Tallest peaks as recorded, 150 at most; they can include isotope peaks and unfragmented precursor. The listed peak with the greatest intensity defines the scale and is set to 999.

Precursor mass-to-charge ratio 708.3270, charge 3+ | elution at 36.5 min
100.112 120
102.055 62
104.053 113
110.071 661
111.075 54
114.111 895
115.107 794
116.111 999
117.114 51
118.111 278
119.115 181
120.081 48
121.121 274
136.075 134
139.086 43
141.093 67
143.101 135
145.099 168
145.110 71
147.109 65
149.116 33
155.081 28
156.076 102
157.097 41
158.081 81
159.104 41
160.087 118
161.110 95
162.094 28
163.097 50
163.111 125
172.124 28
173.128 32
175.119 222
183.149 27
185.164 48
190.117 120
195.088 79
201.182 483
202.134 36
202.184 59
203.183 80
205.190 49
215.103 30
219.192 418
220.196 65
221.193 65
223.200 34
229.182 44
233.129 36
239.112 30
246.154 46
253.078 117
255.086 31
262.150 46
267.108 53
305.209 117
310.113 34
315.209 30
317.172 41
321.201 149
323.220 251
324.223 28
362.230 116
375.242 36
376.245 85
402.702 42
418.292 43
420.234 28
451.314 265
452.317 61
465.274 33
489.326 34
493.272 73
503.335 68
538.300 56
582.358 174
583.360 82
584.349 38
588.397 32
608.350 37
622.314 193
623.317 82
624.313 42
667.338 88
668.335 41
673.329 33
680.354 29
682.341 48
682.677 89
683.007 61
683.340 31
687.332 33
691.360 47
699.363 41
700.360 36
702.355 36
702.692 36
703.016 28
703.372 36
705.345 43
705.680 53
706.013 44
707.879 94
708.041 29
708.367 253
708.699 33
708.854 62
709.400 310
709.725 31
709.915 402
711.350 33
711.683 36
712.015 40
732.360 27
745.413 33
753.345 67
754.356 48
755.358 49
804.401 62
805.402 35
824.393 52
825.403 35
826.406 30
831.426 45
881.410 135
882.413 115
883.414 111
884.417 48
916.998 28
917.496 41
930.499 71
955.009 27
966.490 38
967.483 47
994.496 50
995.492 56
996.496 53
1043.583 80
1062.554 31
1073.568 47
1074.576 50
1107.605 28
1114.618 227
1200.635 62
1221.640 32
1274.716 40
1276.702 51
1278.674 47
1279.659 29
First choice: (+304.21)-M(+15.99)EVSMEEYHEYISR (confidence 90%) / (+304.21)-MEVSM(+15.99)EEYHEYISR (confidence 5%)
Modifications: an iTRAQ 8-plex tag on the N-terminus and oxidation on M1
Molecular formula: C84[13C]7H139N22[15N]O31S2
Precursor error: -2.9 ppm
Bonds covered: 7 of 13
Protein: Laminin subunit beta-1 (C7M84_007646, A0A423TBN1)
Protein positions: 1609-1622
Protein's organism: Penaeus vannamei
Neutral mass: 2121.959 Da
Stretches of unproven order: M1-V3, S4-Y8
Annotation (top candidate):
imm. E	102.055
imm. M	104.053
imm. H	110.071
imm. H M+1	111.075
reporter ion	114.111
reporter ion	115.107
reporter ion	116.111
reporter ion	117.114
reporter ion	118.111
reporter ion	119.115
reporter ion	121.121
imm. Y	136.075
y1+	175.119
y2+	262.150
y3+	375.242
y6++	402.702
y4+	538.300
y5+	667.338
y5+ M+1	668.335
b3+	680.354
y6+	804.401
y6+ M+1	805.402

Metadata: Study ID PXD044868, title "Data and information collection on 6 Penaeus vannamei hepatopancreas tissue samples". Organism: Penaeus vannamei. The sample: material: hepatopancreas; treatment: white spot syndrome virus infection; time: 12 h post infection. Enzyme: trypsin. The experiment used Q Exactive HF as its mass spectrometer.